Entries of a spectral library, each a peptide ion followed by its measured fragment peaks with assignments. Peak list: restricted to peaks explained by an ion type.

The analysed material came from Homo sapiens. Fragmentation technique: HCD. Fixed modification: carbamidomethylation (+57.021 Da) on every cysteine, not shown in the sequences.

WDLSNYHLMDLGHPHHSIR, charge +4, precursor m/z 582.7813
110.071|0.205 "imm(H)"
159.091|0.342 "imm(W)"
175.120|0.075 "y1+"
201.123|0.097 "int LS"
235.118|0.112 "int HP"
302.113|0.143 "b2+"
373.706|0.334 "y6++"
450.189|0.097 "b7-NH3++"
512.291|0.158 "y4+"
527.287|0.239 "y9++"
578.524|0.941 "p-NH3++++"
578.775|1.000 "p-NH3++++ isotope"
584.801|0.139 "y10++"
638.641|0.339 "y16+++"
650.323|0.276 "y11++"
676.340|0.504 "y17+++"
706.860|0.154 "y12++"
707.367|0.186 "y12++ isotope"
714.680|0.511 "y18+++"
746.405|0.269 "y6+"
775.393|0.117 "y13++"
775.895|0.127 "y13++ isotope"
Match confidence: 99%

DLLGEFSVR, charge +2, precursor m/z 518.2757
171.112|0.026 "int LG"
175.119|0.034 "y1+"
201.123|0.644 "a2+"
229.118|0.484 "b2+"
274.187|0.020 "y2+"
300.155|0.019 "int LGE"
342.202|0.072 "b3+"
361.219|0.060 "y3+"
399.222|0.020 "b4+"
404.221|0.105 "y7++"
508.287|0.177 "y4+"
637.328|0.117 "y5+"
676.339|0.019 "y6-H2O+"
694.350|1.000 "y6+"
807.434|0.604 "y7+"
Match confidence: 99%

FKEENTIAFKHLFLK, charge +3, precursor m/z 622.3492
120.081|0.354 "imm(F)"
129.102|1.000 "y1-H2O+"
130.086|0.140 "y1-NH3+"
147.113|0.193 "y1+"
216.097|0.083 "int NT"
244.092|0.040 "int EN"
251.149|0.038 "int HL"
260.196|0.117 "y2+"
276.171|0.184 "b2+"
407.265|0.089 "y3+"
466.789|0.044 "y7++"
520.347|0.038 "y4+"
616.679|0.045 "p-NH3+++"
657.411|0.176 "y5+"
664.347|0.038 "b11-H2O++"
730.917|0.078 "y12++"
731.423|0.079 "y12++ isotope"
749.344|0.120 "b6+"
785.505|0.095 "y6+"
786.433|0.163 "y13-H2O++"
795.436|0.499 "y13++"
803.421|0.046 "b13++"
859.481|0.102 "y14++"
932.560|0.121 "y7+"
1003.613|0.279 "y8+"
Match confidence: 99%